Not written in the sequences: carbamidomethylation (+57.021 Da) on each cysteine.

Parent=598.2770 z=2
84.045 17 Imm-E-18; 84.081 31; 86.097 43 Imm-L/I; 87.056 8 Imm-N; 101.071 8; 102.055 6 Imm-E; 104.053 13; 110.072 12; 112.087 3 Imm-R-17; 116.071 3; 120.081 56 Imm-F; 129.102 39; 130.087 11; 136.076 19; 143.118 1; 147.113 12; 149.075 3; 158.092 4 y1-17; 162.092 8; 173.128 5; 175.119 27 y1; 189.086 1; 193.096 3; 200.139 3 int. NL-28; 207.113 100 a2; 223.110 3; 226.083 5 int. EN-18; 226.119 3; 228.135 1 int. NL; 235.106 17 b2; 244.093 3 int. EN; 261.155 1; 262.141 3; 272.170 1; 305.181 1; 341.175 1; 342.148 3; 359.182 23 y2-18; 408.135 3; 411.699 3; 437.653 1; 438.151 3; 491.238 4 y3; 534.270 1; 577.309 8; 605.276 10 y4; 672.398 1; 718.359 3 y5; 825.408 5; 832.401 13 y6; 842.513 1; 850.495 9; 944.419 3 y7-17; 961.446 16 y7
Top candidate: SFENLNNW(ox)R - moderate, 75%

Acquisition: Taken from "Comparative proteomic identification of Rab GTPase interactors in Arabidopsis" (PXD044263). Taxonomy: Arabidopsis thaliana. The study sought candidate interactors of post-Golgi Rab GTPases in Arabidopsis roots. GFP-tagged RAB-A5c, RAB-A2a and RAB-G3f were pulled down with anti-GFP beads from crosslinked microsomes, with untagged wild-type Col-0 plants as control, about three replicates per line. Interactor lists were ranked by comparing the proteomes. Conditions of this sample: strain: Col-0; material: roots; treatment: naphthyl acetic acid; dose: 5 µM; time: 3 days after treatment (17 days growth); medium: 0.3x Murashige and Skoog, 1% sucrose, liquid; extract: anti-GFP co-immunoprecipitation of crosslinked microsomes. Digestion enzyme: trypsin. Spectra were acquired on Q Exactive.